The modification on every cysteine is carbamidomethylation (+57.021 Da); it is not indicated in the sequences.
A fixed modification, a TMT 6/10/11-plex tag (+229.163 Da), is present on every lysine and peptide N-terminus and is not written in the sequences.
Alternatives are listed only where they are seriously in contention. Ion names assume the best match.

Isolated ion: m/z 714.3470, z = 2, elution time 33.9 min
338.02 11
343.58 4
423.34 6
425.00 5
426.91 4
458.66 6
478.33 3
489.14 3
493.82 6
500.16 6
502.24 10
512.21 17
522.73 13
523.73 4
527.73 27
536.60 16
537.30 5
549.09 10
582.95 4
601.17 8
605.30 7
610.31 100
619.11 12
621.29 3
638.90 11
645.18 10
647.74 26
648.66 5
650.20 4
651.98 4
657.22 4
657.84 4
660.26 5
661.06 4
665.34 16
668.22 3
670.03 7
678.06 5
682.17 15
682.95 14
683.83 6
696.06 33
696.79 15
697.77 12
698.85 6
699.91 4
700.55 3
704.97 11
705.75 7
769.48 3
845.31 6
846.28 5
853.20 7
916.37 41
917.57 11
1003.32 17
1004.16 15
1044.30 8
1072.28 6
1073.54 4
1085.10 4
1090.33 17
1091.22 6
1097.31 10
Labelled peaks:
y3 +FGD	338.02
y4 +S	425.00
y5 +S	512.21
b4	645.18
b6 +EA	845.31
b7 +A	916.37
b8 +S	1003.32
b9 +S	1090.33
b9-H2O	1072.28
b9-NH3	1073.54
a3	489.14
b9 13C	1091.22
Plausible peptides:
* LSSQEAASSFGD [very strong, 99%]
Modifications: only the fixed ones
Formula: C57[13C]4H95N14[15N]O24
Calculated monoisotopic mass: 1426.6779 Da
Explained intensity: 21%
Bonds covered: 5 of 11
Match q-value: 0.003
Termini: one end was not made by the enzyme

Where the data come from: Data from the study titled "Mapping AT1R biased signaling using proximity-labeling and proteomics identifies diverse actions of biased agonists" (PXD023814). Derived from Homo sapiens. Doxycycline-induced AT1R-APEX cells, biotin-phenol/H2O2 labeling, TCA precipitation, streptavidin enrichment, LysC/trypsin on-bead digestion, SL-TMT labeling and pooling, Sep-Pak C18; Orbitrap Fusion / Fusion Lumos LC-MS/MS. The peptides come from proteins digested with trypsin. Fragmentation was done with CID. The fragment scans are low resolution (about ±0.5 m/z).